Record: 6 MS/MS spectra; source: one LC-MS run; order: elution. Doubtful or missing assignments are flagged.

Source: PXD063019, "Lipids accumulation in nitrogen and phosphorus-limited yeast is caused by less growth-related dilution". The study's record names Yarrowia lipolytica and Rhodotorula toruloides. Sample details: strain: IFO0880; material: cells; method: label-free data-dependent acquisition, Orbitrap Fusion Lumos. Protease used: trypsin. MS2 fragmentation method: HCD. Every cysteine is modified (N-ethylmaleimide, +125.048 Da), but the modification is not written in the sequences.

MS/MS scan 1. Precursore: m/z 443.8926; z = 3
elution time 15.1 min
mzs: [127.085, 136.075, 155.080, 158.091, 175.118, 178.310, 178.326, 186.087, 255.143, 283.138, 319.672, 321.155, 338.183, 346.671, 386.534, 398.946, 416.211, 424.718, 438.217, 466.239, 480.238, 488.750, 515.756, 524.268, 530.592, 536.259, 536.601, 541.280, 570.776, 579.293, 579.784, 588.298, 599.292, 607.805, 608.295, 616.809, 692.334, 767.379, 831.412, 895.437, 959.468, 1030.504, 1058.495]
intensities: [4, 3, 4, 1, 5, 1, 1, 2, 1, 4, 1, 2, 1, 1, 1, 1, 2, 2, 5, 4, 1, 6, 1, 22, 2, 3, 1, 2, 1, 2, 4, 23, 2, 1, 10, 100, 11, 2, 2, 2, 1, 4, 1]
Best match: PGQAQRPEGAYR (99%)
Modifications: none | Mass error: -1.9 ppm
Fragment matches: {"y11++": 616.809, "y10++": 588.298, "y9++": 524.268, "y6+": 692.334, "y11-NH3++": 608.295, "y8++": 488.750, "precursor-NH3+++": 438.217, "y1+": 175.118, "y4+": 466.239, "y10-NH3++": 579.784, "b2+": 155.080, "b3+": 283.138, "y9-NH3+": 1030.504, "a2+": 127.085, "immonium Y": 136.075, "y7-NH3+": 831.412, "y10-H2O++": 579.293, "y2-NH3+": 321.155, "y7-NH3++": 416.211, "y7++": 424.718, "internal-GQ": 186.087, "y1-NH3+": 158.091, "y6++": 346.671, "y8-NH3+": 959.468, "y2+": 338.183, "y9-NH3++": 515.756, "y11-H2O++": 607.805, "b6++": 319.672, "a3+": 255.143, "y8-NH3++": 480.238}

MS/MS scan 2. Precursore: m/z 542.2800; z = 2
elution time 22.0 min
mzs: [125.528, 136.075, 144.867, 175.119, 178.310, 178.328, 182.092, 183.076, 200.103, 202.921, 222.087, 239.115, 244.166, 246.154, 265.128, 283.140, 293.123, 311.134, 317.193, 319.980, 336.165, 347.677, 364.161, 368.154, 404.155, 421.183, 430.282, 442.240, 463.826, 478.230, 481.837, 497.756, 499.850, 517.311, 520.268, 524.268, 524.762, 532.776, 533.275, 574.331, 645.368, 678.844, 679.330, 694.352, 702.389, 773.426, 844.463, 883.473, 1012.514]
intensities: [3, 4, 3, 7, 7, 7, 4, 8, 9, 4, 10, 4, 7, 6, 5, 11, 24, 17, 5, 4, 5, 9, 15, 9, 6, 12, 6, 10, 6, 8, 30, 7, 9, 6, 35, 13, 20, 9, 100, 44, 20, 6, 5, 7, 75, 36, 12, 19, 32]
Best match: AQ[Ammonia-loss]GAAGAGSLAAR (70%); alternatively none of these (30%)
Fragment matches: {"precursor-H2O++": 533.275, "y8+": 702.389, "y6+": 574.331, "y9+": 773.426, "y12+": 1012.514, "b4-H2O+": 293.123, "y7+": 645.368, "y11-H2O+": 883.473, "b4+": 311.134, "b5-H2O+": 364.161, "y10+": 844.463, "b6-H2O+": 421.183, "a4+": 283.140, "b3-H2O+": 222.087, "y11-H2O++": 442.240, "internal-GAA": 200.103, "b2+": 183.076, "y1+": 175.119, "y12-H2O++": 497.756, "y5+": 517.311, "y2+": 246.154, "y3+": 317.193}

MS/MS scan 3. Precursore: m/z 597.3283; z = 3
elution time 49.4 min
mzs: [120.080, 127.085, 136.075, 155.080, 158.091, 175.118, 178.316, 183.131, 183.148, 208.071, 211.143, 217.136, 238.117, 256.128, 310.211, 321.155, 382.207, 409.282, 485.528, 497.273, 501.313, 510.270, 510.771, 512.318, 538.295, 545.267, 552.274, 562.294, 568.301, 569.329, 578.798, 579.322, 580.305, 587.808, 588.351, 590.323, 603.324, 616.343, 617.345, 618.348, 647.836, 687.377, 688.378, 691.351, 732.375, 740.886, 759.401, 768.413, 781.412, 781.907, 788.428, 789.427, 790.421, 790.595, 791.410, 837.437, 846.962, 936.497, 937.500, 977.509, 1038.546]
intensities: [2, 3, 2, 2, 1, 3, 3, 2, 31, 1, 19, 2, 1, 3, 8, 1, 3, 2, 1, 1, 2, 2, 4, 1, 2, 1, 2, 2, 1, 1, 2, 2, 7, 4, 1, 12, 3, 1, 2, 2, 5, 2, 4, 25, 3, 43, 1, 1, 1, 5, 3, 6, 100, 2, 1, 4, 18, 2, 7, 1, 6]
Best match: PIVVSDVSRPHPMTVR (99%)
Modifications: none | Mass error: -2.1 ppm
Fragment matches: {"y14++": 790.421, "y13++": 740.886, "a2+": 183.148, "y12++": 691.351, "b2+": 211.143, "y15++": 846.962, "y10++": 590.323, "b3+": 310.211, "y11++": 647.836, "y14-NH3++": 781.907, "y7+": 837.437, "y1+": 175.118, "y5+": 603.324, "y13-NH3++": 732.375, "b4+": 409.282, "y14-H2O++": 781.412, "y8++": 497.273, "y1-NH3+": 158.091}

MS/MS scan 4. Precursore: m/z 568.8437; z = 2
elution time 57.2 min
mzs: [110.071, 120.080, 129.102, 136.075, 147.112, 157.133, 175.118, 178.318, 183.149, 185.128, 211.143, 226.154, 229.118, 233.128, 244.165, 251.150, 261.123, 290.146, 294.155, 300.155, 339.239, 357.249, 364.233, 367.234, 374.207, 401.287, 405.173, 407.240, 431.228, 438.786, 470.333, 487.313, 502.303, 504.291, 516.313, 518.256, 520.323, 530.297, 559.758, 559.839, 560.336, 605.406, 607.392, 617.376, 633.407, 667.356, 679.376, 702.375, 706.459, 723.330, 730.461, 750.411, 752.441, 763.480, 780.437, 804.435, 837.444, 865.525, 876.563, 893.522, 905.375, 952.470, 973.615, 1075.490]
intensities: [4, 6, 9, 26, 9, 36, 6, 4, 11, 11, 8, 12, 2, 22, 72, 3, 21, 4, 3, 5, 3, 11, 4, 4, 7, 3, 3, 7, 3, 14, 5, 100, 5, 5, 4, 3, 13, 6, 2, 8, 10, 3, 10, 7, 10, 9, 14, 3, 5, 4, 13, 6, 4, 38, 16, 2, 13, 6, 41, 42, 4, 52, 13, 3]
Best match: YPLGVHILPK (99%)
Modifications: none | Mass error: -2.2 ppm
Fragment matches: {"y9++": 487.313, "y2+": 244.165, "b8+": 893.522, "y8+": 876.563, "y7+": 763.480, "immonium Y": 136.075, "a2+": 233.128, "b2+": 261.123, "b7+": 780.437, "y8++": 438.786, "y9+": 973.615, "y2-H2O+": 226.154, "y3+": 357.249, "internal-PL-CO": 183.149, "y5+": 607.392, "precursor-NH3++": 560.336, "y1+": 147.112, "b6+": 667.356, "y1-H2O+": 129.102, "precursor-H2O++": 559.839, "internal-PL": 211.143, "b3+": 374.207, "internal-LGVH": 407.240, "internal-PLGVHI": 617.376, "a8+": 865.525, "b5+": 530.297, "y6+": 706.459, "y4+": 470.333, "internal-PLGVH": 504.291, "a5+": 502.303, "a7+": 752.441, "internal-PLGV": 367.234, "immonium H": 110.071, "internal-HIL": 364.233, "b4+": 431.228, "y3-H2O+": 339.239, "internal-GVH": 294.155, "internal-HI": 251.150}

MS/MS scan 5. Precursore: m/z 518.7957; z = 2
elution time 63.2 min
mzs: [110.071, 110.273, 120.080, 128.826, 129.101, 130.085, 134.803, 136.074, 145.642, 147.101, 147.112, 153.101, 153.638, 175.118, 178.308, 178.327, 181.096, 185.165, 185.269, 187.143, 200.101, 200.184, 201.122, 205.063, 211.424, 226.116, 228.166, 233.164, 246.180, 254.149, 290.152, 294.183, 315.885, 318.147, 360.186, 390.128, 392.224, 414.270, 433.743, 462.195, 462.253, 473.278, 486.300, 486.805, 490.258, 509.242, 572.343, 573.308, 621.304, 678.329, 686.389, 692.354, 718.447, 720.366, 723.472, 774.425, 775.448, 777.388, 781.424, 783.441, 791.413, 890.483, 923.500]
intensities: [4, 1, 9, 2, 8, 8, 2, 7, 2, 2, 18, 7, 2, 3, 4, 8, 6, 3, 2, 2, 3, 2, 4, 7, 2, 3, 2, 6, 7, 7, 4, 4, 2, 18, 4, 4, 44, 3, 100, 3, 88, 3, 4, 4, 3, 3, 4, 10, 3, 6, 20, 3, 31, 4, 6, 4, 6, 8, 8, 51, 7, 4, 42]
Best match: IGT[Dehydrated]PLCVVK (85%); alternatively none of these (15%)
Modifications: dehydration on T3 | Mass error: -1.8 ppm
Fragment matches: {"y7++": 433.743, "y8++": 462.253, "y6+": 783.441, "y6++": 392.224, "y8+": 923.500, "y5+": 686.389, "y1+": 147.112, "y4+": 573.308, "y1-H2O+": 129.101, "y1-NH3+": 130.085, "y2+": 246.180, "b2-H2O+": 153.101, "b3+": 254.149, "b7+": 791.413, "internal-T[Dehydrated]P": 181.096, "b8+": 890.483, "internal-T[Dehydrated]PL": 294.183, "b6+": 692.354}

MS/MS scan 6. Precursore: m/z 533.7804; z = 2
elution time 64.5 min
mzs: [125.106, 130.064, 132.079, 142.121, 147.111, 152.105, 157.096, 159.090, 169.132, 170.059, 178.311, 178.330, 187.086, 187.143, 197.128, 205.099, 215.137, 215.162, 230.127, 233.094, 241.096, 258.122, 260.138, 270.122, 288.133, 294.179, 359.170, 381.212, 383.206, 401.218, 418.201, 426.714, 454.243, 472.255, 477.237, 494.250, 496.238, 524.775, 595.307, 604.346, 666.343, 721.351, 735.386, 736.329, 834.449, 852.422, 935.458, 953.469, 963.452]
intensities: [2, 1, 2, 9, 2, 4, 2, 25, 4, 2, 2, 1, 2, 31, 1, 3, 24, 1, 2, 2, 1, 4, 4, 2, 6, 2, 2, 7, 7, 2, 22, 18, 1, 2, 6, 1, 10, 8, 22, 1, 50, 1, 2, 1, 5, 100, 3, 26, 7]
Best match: LTWAVDSFK (99%)
Modifications: none | Mass error: -3.0 ppm
Fragment matches: {"y7+": 852.422, "y6+": 666.343, "a2+": 187.143, "y8+": 953.469, "immonium W": 159.090, "b2+": 215.137, "y7-NH3++": 418.201, "y5+": 595.307, "y7++": 426.714, "y4+": 496.238, "precursor-H2O++": 524.775, "b3-H2O+": 383.206, "y3+": 381.212, "y8++": 477.237, "internal-TW": 288.133, "internal-WA": 258.122, "internal-TW-CO": 260.138, "y8-H2O+": 935.458, "y1+": 147.111, "y2+": 294.179, "internal-WA-CO": 230.127, "internal-TW-H2O": 270.122, "b4+": 472.255, "b3+": 401.218, "internal-TWA": 359.170, "b2-H2O+": 197.128, "b4-H2O+": 454.243}